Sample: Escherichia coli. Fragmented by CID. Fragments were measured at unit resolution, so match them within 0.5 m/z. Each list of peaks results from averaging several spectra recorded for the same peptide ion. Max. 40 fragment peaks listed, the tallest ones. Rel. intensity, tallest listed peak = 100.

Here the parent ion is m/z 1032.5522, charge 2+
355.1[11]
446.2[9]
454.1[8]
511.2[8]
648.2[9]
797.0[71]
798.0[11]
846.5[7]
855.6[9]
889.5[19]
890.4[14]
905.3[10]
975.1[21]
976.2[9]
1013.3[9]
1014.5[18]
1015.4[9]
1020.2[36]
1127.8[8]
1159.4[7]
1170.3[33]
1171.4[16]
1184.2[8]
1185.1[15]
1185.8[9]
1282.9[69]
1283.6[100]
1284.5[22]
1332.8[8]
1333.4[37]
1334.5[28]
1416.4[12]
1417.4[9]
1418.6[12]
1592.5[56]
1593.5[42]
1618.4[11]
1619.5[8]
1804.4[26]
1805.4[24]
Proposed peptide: DAVSVPLVLHGASGISDADIK
Probability correct: 99%
PTMs: none
Molecular formula: C90H150N24O31
Theoretical neutral mass: 2063.0899 Da
Share of listed intensity explained: 56%
Backbone bonds with an ion: 8 of 20
Species: Escherichia coli
Residues the ladder does not order: A2-S4, P6-V8, H10-A12, S13-I15, S16-D17, A18-K21
What each peak is: {"y4": 446.2, "y6": 648.2, "y9": 905.3, "y12": 1170.3, "y13": 1283.6, "y16": 1592.5, "y16++": 797.0, "y17++": 846.5, "y20++": 975.1, "b12": 1159.4, "b15": 1416.4, "b17": 1618.4, "b4-H2O": 355.1, "b5-H2O": 454.1, "b10-H2O": 1013.3, "y12 isotope": 1171.4, "y13 isotope": 1284.5, "b15 isotope": 1417.4, "y16 isotope": 1593.5, "b17 isotope": 1619.5}